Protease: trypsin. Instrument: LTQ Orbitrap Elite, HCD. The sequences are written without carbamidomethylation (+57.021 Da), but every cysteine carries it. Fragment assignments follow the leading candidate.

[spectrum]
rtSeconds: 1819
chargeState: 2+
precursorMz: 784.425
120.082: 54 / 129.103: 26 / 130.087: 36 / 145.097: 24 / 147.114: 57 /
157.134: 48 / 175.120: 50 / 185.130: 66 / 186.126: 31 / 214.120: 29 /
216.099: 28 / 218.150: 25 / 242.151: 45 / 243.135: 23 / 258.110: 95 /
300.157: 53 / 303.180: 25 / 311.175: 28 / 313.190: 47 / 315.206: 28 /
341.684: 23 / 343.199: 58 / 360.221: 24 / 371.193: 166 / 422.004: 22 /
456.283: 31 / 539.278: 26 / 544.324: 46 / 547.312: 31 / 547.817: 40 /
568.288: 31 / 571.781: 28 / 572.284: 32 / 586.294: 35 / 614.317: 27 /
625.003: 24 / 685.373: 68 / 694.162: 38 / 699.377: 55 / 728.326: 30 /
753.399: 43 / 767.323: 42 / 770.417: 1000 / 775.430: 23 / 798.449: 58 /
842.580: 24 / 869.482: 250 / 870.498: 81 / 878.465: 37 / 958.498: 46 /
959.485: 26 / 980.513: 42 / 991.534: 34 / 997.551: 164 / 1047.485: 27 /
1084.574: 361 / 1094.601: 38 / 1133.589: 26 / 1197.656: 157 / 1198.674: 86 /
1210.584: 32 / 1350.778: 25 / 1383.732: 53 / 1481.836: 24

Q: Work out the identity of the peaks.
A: 175.120 y1 +R; 303.180 y2 +Q; 544.324 y4 +QI; 770.417 y6 +PE; 869.482 y7 +V; 997.551 y8 +Q; 1084.574 y9 +S; 1197.656 y10 +L; 1383.732 y12 +GE; 185.130 b2 +IA; 242.151 b3 +G; 371.193 b4 +E; 699.377 b7 +LSQ; 798.449 b8 +V; 753.399 y6-NH3; 980.513 y8-NH3; 878.465 b9-NH3; 157.134 a2; 343.199 a4; 775.430 parent-H2O++; 216.099 internal SQ; 243.135 internal EL; 258.110 internal EQ; 300.157 internal GEL

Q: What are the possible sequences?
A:
- IAGELSQVPEQIQR (confident)

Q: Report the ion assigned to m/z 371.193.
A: Ion: b4. m/z: 371.193. Corresponds to the first 4 residues (IAGE), charge 1+.

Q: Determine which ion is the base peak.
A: m/z 770.417 is y6: the last 6 residues (PEQIQR), charge 1+.